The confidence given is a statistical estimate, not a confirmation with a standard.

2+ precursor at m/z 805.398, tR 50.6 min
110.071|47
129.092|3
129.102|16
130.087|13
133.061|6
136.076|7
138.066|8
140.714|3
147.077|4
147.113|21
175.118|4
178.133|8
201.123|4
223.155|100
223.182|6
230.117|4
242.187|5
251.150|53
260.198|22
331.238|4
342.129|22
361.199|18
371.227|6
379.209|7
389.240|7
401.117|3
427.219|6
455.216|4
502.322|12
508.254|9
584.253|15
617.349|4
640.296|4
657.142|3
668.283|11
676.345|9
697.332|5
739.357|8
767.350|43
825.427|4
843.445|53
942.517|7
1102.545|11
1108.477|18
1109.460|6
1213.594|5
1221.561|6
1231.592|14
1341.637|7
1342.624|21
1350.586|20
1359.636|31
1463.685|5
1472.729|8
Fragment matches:
- 147.113: y1+ +K
- 260.198: y2+ +L
- 389.240: y3+ +E
- 502.322: y4+ +L
- 617.349: y5+ +D
- 843.445: y7+ +PE
- 942.517: y8+ +V
- 1102.545: y9+ +C(cam)
- 1231.592: y10+ +E
- 1359.636: y11+ +Q
- 1472.729: y12+ +I
- 251.150: b2+ +HI
- 379.209: b3+ +Q
- 508.254: b4+ +E
- 668.283: b5+ +C(cam)
- 767.350: b6+ +V
- 1108.477: b9+ +PED
- 1221.561: b10+ +L
- 1350.586: b11+ +E
- 1463.685: b12+ +L
- 129.102: y1-H2O+
- 130.087: y1-NH3+
- 242.187: y2-H2O+
- 371.227: y3-H2O+
- 825.427: y7-H2O+
- 1213.594: y10-H2O+
- 1341.637: y11-H2O+
- 1342.624: y11-NH3+
- 361.199: b3-H2O+
- 223.155: a2+
- 739.357: a6+
- 342.129: int. PED
- 455.216: int. PEDL
- 584.253: int. PEDLE
- 110.071: Imm-H
Top hit: HIQEC(cam)VPEDLELK
Est. probability: 99%
Elemental formula: C69H112N18O24S | Monoisotopic mass: 1608.7818 Da | Matched intensity: 87% | Cleavages seen: 11 of 12 | From protein: Lambda-crystallin homolog (CRYL1, Q9Y2S2) | Residues: 90-102 | Species: Homo sapiens | Cleavage: one end was not made by the enzyme | Residues whose order the peaks leave open: P7-E8

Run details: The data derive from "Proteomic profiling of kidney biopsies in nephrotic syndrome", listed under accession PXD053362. The analysed material came from Homo sapiens. The sample: material: laser-microdissected kidney biopsy tissue (FFPE); clinical group: idiopathic nephrotic syndrome. Proteins were cut into peptides with trypsin. Peptides were fragmented with HCD and the spectra were recorded on Orbitrap Exploris 480.